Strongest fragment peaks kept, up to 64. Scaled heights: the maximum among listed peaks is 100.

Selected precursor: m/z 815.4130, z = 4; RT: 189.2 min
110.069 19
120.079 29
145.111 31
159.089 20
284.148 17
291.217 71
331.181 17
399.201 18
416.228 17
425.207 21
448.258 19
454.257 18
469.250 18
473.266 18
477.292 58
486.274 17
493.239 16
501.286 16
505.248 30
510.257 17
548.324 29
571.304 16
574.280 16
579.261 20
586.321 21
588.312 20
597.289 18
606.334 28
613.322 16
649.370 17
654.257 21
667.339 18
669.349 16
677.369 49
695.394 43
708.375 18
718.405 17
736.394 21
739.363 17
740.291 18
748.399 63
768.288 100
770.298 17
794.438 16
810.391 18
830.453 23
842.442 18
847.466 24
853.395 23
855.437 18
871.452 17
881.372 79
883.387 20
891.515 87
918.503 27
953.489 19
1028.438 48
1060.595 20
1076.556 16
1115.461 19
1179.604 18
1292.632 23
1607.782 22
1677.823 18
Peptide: [+144.1021]-WSSC[+45.9877]NIFSTQDQAAAAIAAAGIPVFAWK[+144.1021]
Reliability: 90%
PTMs: an iTRAQ 4-plex tag on the N-terminus, methylthio (MMTS) blocking on C4 and an iTRAQ 4-plex tag on K28
Chemical formula: C143[13C]6H224N36[15N]2O40S2
Monoisotopic mass: 3257.6245 Da
Share of listed intensity explained: 39%
Cleavages seen: 11 of 27
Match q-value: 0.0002
Protein match: Adenosylhomocysteinase (ahcY, A0A2W1K676)
Organism: Acidithiobacillus ferrooxidans
Observed mass: 3257.623 Da
Order not fixed by the main ion series: C4-N5, T9-I22, P23-V24
Peak identities:
- b5+, 768.29
- y6+, 891.52
- b6+, 881.37
- y1+, 291.22
- y2+, 477.29
- b7+, 1028.44
- y4+, 695.39
- b3+, 505.25
- F immonium, 120.08
- y3+, 548.32
- W immonium, 159.09
- b8+, 1115.46
- a5+, 740.29
- b1+, 331.18

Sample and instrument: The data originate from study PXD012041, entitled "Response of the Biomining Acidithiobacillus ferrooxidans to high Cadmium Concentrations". The sample derives from Acidithiobacillus ferrooxidans ATCC 53993. Recorded for this sample: strain: ATCC 53993; material: cells; itraq mix: control (114), adapted to 100 mM CdSO4 (115), 60 min shock in 75 mM CdSO4 (116). The proteins were cleaved with trypsin. Instrument = TripleTOF 5600.